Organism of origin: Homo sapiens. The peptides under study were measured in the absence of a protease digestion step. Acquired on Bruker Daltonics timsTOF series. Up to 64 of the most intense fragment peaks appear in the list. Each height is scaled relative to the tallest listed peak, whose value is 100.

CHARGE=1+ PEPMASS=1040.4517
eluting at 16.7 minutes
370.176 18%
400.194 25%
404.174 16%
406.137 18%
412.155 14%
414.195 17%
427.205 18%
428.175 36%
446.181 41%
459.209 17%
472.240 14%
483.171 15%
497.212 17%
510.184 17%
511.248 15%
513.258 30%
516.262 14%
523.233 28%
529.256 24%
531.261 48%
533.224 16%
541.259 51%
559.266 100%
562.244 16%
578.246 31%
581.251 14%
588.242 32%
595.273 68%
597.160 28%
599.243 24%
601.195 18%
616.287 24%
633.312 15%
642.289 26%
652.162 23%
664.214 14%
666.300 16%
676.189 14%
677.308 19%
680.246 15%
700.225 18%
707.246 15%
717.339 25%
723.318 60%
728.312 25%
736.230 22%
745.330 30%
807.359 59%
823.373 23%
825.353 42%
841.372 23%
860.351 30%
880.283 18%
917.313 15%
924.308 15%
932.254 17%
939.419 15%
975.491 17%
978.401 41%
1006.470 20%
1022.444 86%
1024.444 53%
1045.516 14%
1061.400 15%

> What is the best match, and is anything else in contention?
- SETGALGENY, 0.99

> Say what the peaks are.
| m/z | ion |
|---|---|
| 559.266 | b6 |
| 1022.444 | parent-H2O |
| 595.273 | y5 |
| 723.318 | y7 |
| 541.259 | b6-H2O |
| 446.181 | b5 |
| 428.175 | b5-H2O |
| 578.246 | y5-NH3 |
| 745.330 | b8 |
| 717.339 | a8 |
| 616.287 | b7 |
| 841.372 | b9-H2O |
| 414.195 | int(LGEN) |
| 666.300 | y6 |

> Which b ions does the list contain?
b5, b6, b7 and b8.

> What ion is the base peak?
m/z 559.266: b6, the first 6 residues (SETGAL), charge 1+.

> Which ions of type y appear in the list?
y5, y6 and y7.

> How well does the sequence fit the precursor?
The computed m/z is 1040.4531; the error is therefore -1.3 ppm.